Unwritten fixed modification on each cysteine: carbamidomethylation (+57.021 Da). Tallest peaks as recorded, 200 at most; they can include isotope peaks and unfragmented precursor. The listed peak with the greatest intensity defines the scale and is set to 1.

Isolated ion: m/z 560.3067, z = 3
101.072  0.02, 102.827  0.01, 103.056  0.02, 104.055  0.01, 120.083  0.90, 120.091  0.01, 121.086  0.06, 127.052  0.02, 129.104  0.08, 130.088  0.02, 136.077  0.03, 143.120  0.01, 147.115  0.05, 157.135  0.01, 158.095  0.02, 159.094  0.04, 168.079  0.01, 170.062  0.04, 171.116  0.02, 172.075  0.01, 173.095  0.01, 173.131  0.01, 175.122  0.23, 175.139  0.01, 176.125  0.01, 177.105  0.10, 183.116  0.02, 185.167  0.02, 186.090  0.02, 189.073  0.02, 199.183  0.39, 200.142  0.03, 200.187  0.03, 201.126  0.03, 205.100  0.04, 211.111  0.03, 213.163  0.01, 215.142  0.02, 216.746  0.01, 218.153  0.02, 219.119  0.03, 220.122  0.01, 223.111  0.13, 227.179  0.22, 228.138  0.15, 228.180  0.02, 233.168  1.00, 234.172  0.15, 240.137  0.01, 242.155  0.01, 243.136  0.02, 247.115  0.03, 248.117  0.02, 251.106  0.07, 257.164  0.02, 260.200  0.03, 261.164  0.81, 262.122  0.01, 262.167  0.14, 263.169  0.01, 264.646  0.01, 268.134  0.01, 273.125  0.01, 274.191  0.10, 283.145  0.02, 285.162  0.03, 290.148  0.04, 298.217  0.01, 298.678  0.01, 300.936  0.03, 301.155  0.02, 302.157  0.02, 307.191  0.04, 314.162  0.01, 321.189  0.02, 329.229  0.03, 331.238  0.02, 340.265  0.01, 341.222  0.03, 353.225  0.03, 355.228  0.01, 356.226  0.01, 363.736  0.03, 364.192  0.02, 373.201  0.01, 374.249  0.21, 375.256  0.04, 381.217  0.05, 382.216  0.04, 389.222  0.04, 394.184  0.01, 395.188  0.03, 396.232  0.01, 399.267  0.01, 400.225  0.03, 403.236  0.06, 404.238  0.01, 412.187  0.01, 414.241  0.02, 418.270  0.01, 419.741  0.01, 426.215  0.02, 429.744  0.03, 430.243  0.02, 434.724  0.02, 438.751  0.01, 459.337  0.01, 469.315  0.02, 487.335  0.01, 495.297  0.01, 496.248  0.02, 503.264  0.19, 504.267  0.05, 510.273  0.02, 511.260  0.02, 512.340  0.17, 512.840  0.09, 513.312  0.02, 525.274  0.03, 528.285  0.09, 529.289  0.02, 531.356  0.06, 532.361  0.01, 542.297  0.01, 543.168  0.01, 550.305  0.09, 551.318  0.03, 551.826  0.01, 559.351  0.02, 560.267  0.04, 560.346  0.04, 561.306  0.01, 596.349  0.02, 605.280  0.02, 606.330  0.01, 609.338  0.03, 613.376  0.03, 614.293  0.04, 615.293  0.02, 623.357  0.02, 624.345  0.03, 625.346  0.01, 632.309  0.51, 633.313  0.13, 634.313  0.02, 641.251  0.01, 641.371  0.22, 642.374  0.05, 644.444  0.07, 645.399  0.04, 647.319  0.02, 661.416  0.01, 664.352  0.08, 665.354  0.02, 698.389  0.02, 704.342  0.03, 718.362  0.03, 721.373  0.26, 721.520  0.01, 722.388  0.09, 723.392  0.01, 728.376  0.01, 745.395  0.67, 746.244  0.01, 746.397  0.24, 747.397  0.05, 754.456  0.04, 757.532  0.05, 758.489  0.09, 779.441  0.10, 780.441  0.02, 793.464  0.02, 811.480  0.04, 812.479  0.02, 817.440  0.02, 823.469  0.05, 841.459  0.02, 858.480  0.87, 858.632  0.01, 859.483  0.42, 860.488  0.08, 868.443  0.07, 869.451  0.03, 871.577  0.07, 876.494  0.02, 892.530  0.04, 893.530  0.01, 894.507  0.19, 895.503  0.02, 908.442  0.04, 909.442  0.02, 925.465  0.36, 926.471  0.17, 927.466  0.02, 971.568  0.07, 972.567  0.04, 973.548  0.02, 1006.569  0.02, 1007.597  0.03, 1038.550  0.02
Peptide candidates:
* GDKVQLIGFGNFEVR (90%)
Mods: none
Precursor error: +8.6 ppm
Explained intensity: 25%
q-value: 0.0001
From protein: HU family DNA-binding protein (hbs, A0A1D2JWY2)
Observed mass: 1677.898 Da
Order not shown by the fragments: G1-K3
Fragment ions:
m/z 101.072: imm(Q)
m/z 120.083: imm(F)
m/z 121.086: imm(F) isotope
m/z 158.095: y1-NH3
m/z 175.122: y1
m/z 176.125: y1 isotope
m/z 257.164: y2-NH3
m/z 262.122: int GFG
m/z 264.646: b5²⁺
m/z 274.191: y2
m/z 283.145: b3-H2O
m/z 301.155: b3
m/z 321.189: b6²⁺
m/z 341.222: int VQL
m/z 400.225: b4
m/z 403.236: y3
m/z 404.238: y3 isotope
m/z 426.215: y7-NH3²⁺
m/z 434.724: y7²⁺
m/z 510.273: b5-H2O
m/z 511.260: b5-NH3
m/z 528.285: b5
m/z 529.289: b5 isotope
m/z 550.305: y4
m/z 613.376: a6
m/z 623.357: b6-H2O
m/z 624.345: b6-NH3
m/z 625.346: b6-NH3 isotope
m/z 641.371: b6
m/z 642.374: b6 isotope
m/z 647.319: y5-NH3
m/z 664.352: y5
m/z 665.354: y5 isotope
m/z 704.342: y6-NH3
m/z 721.373: y6
m/z 754.456: b7
m/z 793.464: b8-H2O
m/z 811.480: b8
m/z 812.479: b8 isotope
m/z 868.443: y7
m/z 869.451: y7 isotope
m/z 908.442: y8-NH3
m/z 909.442: y8-NH3 isotope
m/z 925.465: y8
m/z 926.471: y8 isotope
m/z 1038.550: y9
Likely also present: FLLLENVDR/2 at m/z 559.82, with b2 261.164, y2 290.148, b3 374.249, y3 389.222, b4 487.335, y4 503.264, y5 632.309, y6 745.395, y7 858.480, y8 971.568

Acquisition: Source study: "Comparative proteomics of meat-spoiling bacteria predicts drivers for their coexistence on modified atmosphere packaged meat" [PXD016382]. Recorded for this sample: material: bacterial cells; medium: meat simulation medium; time: exponential growth phase. Protein digestion was performed with trypsin. The mass spectrometer used was Q Exactive HF-X, with HCD as the fragmentation method.